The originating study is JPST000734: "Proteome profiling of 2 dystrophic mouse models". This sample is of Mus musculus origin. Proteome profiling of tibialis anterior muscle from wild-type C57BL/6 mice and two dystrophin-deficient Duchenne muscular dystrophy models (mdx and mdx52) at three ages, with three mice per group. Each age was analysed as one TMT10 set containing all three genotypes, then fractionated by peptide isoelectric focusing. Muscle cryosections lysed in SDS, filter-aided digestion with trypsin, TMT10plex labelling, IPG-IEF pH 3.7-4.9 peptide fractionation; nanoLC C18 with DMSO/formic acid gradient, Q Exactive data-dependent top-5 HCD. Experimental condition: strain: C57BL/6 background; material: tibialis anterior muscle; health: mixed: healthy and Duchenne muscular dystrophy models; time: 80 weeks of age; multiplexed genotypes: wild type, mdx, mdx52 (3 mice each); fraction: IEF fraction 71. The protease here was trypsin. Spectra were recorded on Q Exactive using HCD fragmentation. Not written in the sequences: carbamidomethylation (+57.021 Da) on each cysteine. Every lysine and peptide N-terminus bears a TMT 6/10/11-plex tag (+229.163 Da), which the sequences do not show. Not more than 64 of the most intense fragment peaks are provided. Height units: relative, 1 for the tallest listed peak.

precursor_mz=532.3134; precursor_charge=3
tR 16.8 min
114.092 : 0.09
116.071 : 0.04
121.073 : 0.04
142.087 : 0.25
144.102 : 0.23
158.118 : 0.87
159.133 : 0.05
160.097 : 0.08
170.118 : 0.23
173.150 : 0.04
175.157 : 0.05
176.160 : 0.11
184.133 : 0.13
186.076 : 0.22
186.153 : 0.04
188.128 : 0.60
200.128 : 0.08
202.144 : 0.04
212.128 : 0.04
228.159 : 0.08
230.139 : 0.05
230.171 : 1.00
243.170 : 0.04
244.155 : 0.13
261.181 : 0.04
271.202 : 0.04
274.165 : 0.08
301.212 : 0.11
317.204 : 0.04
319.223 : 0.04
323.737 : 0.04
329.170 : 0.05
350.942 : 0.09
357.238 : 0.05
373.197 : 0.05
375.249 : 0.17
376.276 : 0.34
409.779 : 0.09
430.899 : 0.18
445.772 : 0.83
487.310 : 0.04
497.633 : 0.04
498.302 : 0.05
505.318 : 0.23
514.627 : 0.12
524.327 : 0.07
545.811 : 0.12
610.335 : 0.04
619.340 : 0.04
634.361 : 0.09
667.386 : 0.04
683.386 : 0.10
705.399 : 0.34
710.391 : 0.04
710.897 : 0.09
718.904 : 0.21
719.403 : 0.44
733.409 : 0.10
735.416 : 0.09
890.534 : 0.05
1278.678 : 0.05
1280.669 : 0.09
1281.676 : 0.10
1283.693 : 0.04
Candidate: SKTDAEEK
Confidence: very strong
Modifications: only the fixed ones
Formula: C60[13C]12H122N13[15N]3O23
Mass error: +0.1 ppm
Explained intensity: 35%
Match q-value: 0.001
Residues the ladder does not order: K2-D4
Assigned peaks:
114.092 : 0.09 <?>
116.071 : 0.04 <?>
121.073 : 0.04 <?>
142.087 : 0.25 <?>
144.102 : 0.23 <?>
158.118 : 0.87 <?>
159.133 : 0.05 <?>
160.097 : 0.08 <?>
170.118 : 0.23 <?>
173.150 : 0.04 <?>
175.157 : 0.05 <?>
176.160 : 0.11 <?>
184.133 : 0.13 <?>
186.076 : 0.22 <?>
186.153 : 0.04 <?>
188.128 : 0.60 <?>
200.128 : 0.08 <?>
202.144 : 0.04 <?>
212.128 : 0.04 <?>
228.159 : 0.08 <?>
230.139 : 0.05 <?>
230.171 : 1.00 <tag ion>
243.170 : 0.04 <?>
244.155 : 0.13 <y2-H2O++>
261.181 : 0.04 <?>
271.202 : 0.04 <?>
274.165 : 0.08 <?>
301.212 : 0.11 <?>
317.204 : 0.04 <b1>
319.223 : 0.04 <?>
323.737 : 0.04 <?>
329.170 : 0.05 <?>
350.942 : 0.09 <?>
357.238 : 0.05 <?>
373.197 : 0.05 <?>
375.249 : 0.17 <?>
376.276 : 0.34 <y1>
409.779 : 0.09 <?>
430.899 : 0.18 <?>
445.772 : 0.83 <b4++>
487.310 : 0.04 <y2-H2O>
497.633 : 0.04 <?>
498.302 : 0.05 <?>
505.318 : 0.23 <y2>
514.627 : 0.12 <?>
524.327 : 0.07 <?>
545.811 : 0.12 <b6++>
610.335 : 0.04 <b7++>
619.340 : 0.04 <?>
634.361 : 0.09 <y3>
667.386 : 0.04 <?>
683.386 : 0.10 <?>
705.399 : 0.34 <y4>
710.391 : 0.04 <?>
710.897 : 0.09 <?>
718.904 : 0.21 <?>
719.403 : 0.44 <?>
733.409 : 0.10 <?>
735.416 : 0.09 <?>
890.534 : 0.05 <b4>
1278.678 : 0.05 <?>
1280.669 : 0.09 <?>
1281.676 : 0.10 <?>
1283.693 : 0.04 <?>